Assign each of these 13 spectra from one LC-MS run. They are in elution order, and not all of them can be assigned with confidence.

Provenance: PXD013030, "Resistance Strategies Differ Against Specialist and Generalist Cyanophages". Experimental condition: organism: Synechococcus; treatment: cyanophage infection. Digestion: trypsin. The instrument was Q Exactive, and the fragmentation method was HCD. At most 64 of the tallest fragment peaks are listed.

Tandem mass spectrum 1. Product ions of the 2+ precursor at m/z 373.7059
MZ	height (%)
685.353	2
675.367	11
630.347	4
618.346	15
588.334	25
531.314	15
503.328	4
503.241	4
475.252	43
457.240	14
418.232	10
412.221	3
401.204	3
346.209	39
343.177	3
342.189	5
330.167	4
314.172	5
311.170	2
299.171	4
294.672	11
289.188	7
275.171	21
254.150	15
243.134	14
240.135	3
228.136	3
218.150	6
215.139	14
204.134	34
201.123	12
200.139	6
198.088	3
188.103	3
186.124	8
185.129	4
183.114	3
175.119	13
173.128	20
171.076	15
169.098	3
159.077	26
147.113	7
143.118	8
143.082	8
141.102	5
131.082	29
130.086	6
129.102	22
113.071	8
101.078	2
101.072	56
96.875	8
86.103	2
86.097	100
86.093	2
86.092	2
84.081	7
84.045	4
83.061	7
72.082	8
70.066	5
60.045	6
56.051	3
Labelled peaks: {"y1": 147.113, "y2": 218.150, "y3": 289.188, "y4": 475.252, "y5": 588.334, "y5^2+": 294.672, "y6": 675.367, "b2": 159.077, "y1-H2O": 129.102, "y1-NH3": 130.086, "y2-H2O": 200.139, "y2-NH3": 201.123, "y4-H2O": 457.240, "b3-H2O": 254.150, "a2": 131.082, "internal AA": 143.082, "immonium S": 60.045, "immonium K-NH3": 84.081, "immonium L/I": 86.097}
Candidate peptides:
  ASLE[Carbamidomethyl]AAK 55%
  [Carbamidomethyl]-ASLEAAK 5%
  anything else 40%
These differ only in where the modification sits.

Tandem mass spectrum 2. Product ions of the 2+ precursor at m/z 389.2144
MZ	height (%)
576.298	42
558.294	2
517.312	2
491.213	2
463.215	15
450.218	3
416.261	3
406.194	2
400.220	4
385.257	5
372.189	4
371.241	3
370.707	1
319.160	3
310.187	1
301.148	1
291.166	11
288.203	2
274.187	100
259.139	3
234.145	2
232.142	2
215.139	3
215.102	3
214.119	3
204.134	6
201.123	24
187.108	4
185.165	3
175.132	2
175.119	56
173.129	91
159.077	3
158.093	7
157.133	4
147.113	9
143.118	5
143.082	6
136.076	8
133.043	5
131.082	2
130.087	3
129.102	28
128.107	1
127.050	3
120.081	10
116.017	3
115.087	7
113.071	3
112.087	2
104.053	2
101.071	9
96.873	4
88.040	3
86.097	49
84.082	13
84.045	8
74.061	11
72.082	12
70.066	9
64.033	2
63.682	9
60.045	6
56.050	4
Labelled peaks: {"y1": 147.113, "y2": 234.145, "y3": 291.166, "y4": 406.194, "y5": 463.215, "y6": 576.298, "b2": 201.123, "y1-H2O": 129.102, "y1-NH3": 130.087, "a1": 74.061, "a2": 173.129, "immonium S": 60.045, "immonium V": 72.082, "immonium K-NH3": 84.082, "immonium L/I": 86.097, "immonium D": 88.040}
Candidate peptides:
  TVIGDGSK as its M+1 isotope 99%

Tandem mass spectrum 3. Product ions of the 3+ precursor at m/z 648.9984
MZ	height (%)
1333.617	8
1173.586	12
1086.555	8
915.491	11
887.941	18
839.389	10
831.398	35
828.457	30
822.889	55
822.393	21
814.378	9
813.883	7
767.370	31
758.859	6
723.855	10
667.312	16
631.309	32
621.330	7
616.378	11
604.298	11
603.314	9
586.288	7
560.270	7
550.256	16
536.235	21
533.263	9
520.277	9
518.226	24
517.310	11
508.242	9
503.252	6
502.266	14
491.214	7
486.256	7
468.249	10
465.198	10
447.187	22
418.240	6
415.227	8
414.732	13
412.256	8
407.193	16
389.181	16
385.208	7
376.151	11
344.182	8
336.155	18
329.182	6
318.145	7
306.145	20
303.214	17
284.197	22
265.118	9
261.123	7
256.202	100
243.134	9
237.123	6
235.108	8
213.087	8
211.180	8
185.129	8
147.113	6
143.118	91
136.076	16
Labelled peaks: {"y1": 147.113, "y2": 303.214, "y3": 418.240, "y4": 517.310, "y5": 616.378, "y7": 828.457, "y7^2+": 414.732, "y8": 915.491, "y10": 1086.555, "y11": 1173.586, "y12": 1333.617, "y12^2+": 667.312, "y13^2+": 723.855, "y14^2+": 767.370, "y15^2+": 831.398, "y16^2+": 887.941, "b2": 284.197, "b3": 412.256, "y14-NH3^2+": 758.859, "y15-H2O^2+": 822.393, "y15-NH3^2+": 822.889, "a1": 143.118, "a2": 256.202, "internal PD": 213.087, "internal LQS": 329.182}
Candidate peptides:
  [Carbamidomethyl]-LLQSLC[Carbamidomethyl]SGNSPDVVDRK 85%
  anything else 15%

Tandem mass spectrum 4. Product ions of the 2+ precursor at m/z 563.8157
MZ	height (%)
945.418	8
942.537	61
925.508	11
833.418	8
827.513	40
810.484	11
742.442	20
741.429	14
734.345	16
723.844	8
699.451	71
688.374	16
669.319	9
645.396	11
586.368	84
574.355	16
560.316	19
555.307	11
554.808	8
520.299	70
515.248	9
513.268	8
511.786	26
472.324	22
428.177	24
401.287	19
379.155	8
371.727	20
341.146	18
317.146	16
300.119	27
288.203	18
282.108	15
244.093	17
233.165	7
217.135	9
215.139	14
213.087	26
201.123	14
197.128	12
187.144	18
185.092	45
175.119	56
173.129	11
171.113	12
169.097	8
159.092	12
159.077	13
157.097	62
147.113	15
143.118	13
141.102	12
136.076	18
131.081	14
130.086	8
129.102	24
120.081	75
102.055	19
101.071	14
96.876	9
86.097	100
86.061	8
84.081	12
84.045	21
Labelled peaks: {"y1": 175.119, "y2": 288.203, "y3": 401.287, "y4": 472.324, "y5": 586.368, "y6": 699.451, "y7": 827.513, "y8": 942.537, "y9^2+": 520.299, "b2": 185.092, "b3": 300.119, "b4": 428.177, "y7-NH3": 810.484, "y8-NH3": 925.508, "y9-NH3^2+": 511.786, "b3-H2O": 282.108, "a2": 157.097, "p-H2O^2+": 554.808, "p-NH3^2+": 555.307, "internal PD": 213.087, "internal DQ": 244.093, "internal PDQ": 341.146, "immonium Q-NH3": 84.045, "immonium L/I": 86.097, "immonium Q": 101.071}
Candidate peptides:
  SPDQLNALIR 99%

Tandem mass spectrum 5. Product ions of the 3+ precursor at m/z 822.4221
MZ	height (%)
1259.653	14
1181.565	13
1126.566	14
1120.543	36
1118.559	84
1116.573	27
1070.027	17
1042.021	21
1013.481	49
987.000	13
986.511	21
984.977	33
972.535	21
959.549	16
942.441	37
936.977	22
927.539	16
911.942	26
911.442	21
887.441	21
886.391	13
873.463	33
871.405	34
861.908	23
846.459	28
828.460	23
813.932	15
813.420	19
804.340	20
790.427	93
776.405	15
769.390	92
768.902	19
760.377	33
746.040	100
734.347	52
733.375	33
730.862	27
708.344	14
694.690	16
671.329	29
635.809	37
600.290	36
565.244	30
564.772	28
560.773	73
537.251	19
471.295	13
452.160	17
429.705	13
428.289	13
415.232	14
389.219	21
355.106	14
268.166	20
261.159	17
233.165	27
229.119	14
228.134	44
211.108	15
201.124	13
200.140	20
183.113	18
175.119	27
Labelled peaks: {"y9": 1120.543, "y9^2+": 560.773, "y12^2+": 730.862, "y14^2+": 861.908, "y15^2+": 911.442, "y16^2+": 984.977, "y18^2+": 1070.027, "y19^2+": 1118.559, "y19^3+": 746.040, "b2": 228.134, "b2-NH3": 211.108, "b14-H2O^2+": 768.902, "b14-NH3^2+": 769.390, "a2": 200.140, "internal PGL": 268.166, "internal PGLF": 415.232, "internal PDPNRQ": 708.344, "y15^2+ isotope": 911.942}
Candidate peptides:
  INPGLFVFDKPDPNRQEFSDK as its M+2 isotope 90%

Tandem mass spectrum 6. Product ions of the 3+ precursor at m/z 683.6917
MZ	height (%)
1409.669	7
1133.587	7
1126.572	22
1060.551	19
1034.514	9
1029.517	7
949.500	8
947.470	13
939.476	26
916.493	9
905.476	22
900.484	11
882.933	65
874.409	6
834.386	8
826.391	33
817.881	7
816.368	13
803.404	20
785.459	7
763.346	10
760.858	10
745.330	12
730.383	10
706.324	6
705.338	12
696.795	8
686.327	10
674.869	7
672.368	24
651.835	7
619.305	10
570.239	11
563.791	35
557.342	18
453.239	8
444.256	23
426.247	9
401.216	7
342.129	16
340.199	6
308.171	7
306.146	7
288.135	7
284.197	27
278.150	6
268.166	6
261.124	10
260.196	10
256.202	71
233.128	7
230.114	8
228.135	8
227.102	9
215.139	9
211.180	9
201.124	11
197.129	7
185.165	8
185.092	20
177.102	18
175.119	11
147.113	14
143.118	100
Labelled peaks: {"y1": 147.113, "y8": 905.476, "y8^2+": 453.239, "y9": 1034.514, "y10": 1133.587, "b2": 308.171, "b7": 803.404, "b8": 916.493, "b6-H2O": 686.327, "b10-H2O": 1126.572, "b10-H2O^2+": 563.791}
Candidate peptides:
  [Carbamidomethyl]-HLPDPSVLVEPAQVYAEK 25%
  H[Carbamidomethyl]LPDPSVLVEPAQVYAEK 10%
  anything else 65%
These differ only in where the modification sits.

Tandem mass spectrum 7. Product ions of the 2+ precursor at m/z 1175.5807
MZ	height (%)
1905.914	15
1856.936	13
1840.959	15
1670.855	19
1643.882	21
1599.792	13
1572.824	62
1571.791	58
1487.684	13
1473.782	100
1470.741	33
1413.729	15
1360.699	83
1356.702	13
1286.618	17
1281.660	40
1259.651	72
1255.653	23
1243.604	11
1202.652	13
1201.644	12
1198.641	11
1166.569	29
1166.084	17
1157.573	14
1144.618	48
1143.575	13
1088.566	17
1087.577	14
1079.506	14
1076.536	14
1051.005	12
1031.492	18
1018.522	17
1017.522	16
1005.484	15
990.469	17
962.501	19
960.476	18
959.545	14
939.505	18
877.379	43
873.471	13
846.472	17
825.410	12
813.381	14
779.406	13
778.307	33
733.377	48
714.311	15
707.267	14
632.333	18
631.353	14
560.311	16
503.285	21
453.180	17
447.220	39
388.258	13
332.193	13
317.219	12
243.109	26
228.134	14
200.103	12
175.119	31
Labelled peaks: {"y3": 317.219, "y4": 388.258, "y5": 503.285, "y6": 632.333, "y7": 733.377, "y8": 846.472, "y9": 959.545, "y11": 1144.618, "y12": 1259.651, "y13": 1360.699, "y14": 1473.782, "y15": 1572.824, "y16": 1643.882, "y18": 1905.914, "b6": 707.267, "b7": 778.307, "b8": 877.379, "b9": 990.469, "b7-CH4SO": 714.311, "b8-CH4SO": 813.381, "b14-NH3": 1487.684, "b15-H2O": 1599.792, "p-CH4SO^2+": 1143.575, "p-H2O^2+": 1166.569}
Candidate peptides:
  AMLEDM[Oxidation]AVLTN[Deamidated]GQLITEDAGLK 85%
  AM[Oxidation]LEDMAVLTN[Deamidated]GQLITEDAGLK 15%
These differ only in where the modification sits.

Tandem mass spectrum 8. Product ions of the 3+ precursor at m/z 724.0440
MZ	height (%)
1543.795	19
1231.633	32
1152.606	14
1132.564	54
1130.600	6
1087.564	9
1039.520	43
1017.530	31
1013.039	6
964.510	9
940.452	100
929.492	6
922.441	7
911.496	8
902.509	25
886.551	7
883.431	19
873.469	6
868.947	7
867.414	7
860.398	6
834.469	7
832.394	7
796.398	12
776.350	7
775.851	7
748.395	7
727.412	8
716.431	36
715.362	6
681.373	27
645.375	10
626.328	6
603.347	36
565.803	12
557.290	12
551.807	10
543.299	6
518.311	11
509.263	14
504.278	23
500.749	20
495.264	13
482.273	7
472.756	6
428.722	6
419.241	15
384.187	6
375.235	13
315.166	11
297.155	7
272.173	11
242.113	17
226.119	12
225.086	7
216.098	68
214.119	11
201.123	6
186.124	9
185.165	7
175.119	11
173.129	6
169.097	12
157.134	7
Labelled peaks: {"y1": 175.119, "y2": 272.173, "y6^2+": 315.166, "y10^2+": 543.299, "y13^2+": 715.362}
Candidate peptides:
  FAFLYPTGWTQVQVSNGPR as its M+2 isotope 25%
  anything else 75%

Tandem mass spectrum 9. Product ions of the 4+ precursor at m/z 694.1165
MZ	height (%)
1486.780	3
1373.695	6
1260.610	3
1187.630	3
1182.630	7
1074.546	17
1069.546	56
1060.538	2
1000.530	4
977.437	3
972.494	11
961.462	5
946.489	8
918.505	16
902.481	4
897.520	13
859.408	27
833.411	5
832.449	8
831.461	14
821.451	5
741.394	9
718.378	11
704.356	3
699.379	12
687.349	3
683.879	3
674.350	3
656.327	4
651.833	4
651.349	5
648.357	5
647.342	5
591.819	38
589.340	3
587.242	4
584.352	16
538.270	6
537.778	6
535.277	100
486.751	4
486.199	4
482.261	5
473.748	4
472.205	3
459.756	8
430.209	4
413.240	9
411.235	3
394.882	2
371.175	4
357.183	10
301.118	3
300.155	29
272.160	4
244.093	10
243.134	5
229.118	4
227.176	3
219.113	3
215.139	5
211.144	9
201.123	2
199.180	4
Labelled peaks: none made
Candidate peptides: no reliable match

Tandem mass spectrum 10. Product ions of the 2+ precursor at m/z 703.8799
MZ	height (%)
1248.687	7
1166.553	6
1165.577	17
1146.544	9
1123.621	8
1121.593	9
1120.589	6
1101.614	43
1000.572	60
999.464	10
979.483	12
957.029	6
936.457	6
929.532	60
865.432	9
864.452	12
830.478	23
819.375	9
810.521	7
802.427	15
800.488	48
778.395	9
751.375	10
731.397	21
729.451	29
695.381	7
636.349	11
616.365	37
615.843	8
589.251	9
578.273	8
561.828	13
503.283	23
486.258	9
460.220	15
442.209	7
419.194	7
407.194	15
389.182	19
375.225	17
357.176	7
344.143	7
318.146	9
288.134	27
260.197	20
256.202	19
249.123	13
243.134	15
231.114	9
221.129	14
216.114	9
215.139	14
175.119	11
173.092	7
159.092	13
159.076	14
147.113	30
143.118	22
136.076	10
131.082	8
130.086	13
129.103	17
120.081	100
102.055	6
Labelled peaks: {"y1": 147.113, "y2": 260.197, "y3": 375.225, "y4": 503.283, "y5": 616.365, "y6": 729.451, "y7": 800.488, "y8": 929.532, "y9": 1000.572, "y10": 1101.614, "y11": 1248.687, "b2": 159.076, "b4": 407.194, "y1-H2O": 129.103, "y1-NH3": 130.086, "y4-NH3": 486.258, "y11-H2O^2+": 615.843, "b3-H2O": 288.134, "b4-H2O": 389.182, "b5-H2O": 460.220, "a2": 131.082, "internal TA": 173.092, "internal FT-CO": 221.129, "internal FT-H2O": 231.114, "internal FT": 249.123, "internal LQN[Deamidated]": 357.176, "immonium E": 102.055, "immonium F": 120.081}
Candidate peptides:
  ASFTAEALLQN[Deamidated]LK 99%

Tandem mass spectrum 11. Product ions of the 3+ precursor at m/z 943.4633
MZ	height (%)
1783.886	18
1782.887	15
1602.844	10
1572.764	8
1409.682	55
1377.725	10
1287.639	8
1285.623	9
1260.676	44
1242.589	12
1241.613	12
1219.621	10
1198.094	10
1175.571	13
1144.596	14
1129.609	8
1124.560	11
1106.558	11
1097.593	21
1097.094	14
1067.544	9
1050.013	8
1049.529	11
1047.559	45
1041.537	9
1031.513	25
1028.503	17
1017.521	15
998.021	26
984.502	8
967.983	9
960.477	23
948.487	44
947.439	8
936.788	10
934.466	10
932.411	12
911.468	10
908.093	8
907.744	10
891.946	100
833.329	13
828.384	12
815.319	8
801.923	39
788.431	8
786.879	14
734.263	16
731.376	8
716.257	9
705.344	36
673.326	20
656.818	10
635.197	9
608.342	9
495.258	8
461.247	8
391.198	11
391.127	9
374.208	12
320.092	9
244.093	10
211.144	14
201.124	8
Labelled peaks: {"y8": 828.384, "y10": 1028.503, "y11": 1175.571, "y12^2+": 656.818, "y13": 1409.682, "y13^2+": 705.344, "y14": 1572.764, "y14^2+": 786.879, "y16": 1782.887, "y16^2+": 891.946, "y17^2+": 948.487, "y18^2+": 998.021, "y19^2+": 1047.559, "y20^2+": 1097.094, "b3": 244.093, "b4": 391.127, "b6": 635.197, "b7": 734.263, "b8": 833.329, "b9": 932.411, "b7-H2O": 716.257, "b8-H2O": 815.319, "internal SI": 201.124, "internal LP": 211.144, "internal DGM[Oxidation]": 320.092, "internal PLY": 374.208, "y20^2+ isotope": 1097.593, "y16 isotope": 1783.886}
Candidate peptides:
  ADGM[Oxidation]DEVVVLPLYPHFSISTSGSSFR as its M+1 isotope 99%

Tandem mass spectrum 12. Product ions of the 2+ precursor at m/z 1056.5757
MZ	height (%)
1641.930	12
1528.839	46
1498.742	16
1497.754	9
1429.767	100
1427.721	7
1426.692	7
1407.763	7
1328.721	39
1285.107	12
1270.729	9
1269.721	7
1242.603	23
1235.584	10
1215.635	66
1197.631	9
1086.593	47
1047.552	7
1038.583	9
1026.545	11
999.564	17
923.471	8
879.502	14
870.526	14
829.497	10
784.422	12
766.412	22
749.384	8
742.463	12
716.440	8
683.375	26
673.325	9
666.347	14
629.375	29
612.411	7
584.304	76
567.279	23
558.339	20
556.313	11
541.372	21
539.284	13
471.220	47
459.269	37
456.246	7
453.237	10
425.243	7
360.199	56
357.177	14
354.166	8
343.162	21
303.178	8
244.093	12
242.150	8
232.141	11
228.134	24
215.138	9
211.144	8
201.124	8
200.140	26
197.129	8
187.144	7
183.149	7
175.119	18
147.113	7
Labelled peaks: {"y1": 175.119, "y2": 232.141, "y3": 303.178, "y4": 360.199, "y5": 459.269, "y6": 558.339, "y7": 629.375, "y8": 742.463, "y9": 870.526, "y10": 999.564, "y11": 1086.593, "y12": 1215.635, "y13": 1328.721, "y14": 1429.767, "y15": 1528.839, "y16": 1641.930, "b2": 228.134, "b3": 343.162, "b4": 471.220, "b5": 584.304, "b6": 683.375, "b7": 784.422, "b9": 1026.545, "y12-H2O": 1197.631, "b5-NH3": 567.279, "b6-NH3": 666.347, "b7-H2O": 766.412, "b8-H2O": 879.502, "a2": 200.140, "a5": 556.313, "internal TL-CO": 187.144, "internal TL-H2O": 197.129, "internal VT": 201.124, "internal TL": 215.138, "internal QL": 242.150, "internal DQ": 244.093, "internal LDQ": 357.177, "internal DQLV": 456.246}
Candidate peptides:
  [Carbamidomethyl]-GLDQLVTLESEQIAVVGAGR 55%
  anything else 45%

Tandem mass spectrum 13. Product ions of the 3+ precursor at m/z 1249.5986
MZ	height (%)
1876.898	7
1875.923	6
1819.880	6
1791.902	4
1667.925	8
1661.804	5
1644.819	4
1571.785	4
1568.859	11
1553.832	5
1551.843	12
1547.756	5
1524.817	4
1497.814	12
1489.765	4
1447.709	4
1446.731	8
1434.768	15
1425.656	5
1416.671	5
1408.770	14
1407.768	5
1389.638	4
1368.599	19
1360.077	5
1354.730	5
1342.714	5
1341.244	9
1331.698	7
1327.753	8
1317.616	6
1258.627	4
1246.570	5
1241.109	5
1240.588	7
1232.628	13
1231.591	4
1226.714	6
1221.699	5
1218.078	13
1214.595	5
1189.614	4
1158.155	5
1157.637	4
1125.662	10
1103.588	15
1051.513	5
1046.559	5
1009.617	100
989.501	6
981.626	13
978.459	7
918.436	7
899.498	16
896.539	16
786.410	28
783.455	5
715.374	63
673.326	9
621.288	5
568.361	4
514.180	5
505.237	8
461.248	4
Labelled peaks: {"y5": 505.237, "y7": 715.374, "y8": 786.410, "y9": 899.498, "y10": 1046.559, "y11": 1103.588, "y12": 1232.628, "y13": 1331.698, "y14": 1446.731, "y15": 1547.756, "y16": 1661.804, "y18": 1819.880, "y26^2+": 1368.599, "b5": 568.361, "b7": 783.455, "b8": 896.539, "b9": 1009.617, "b11": 1221.699, "b13": 1407.768, "y26-NH3^2+": 1360.077, "a9": 981.626, "internal PDGEN[Deamidated]": 514.180, "b13 isotope": 1408.770}
Candidate peptides:
  RLQAVNTLIPDGEN[Deamidated]GWC[Carbamidomethyl]GTNTDVEGFLAPLGGSER as its M+2 isotope 85%
  anything else 15%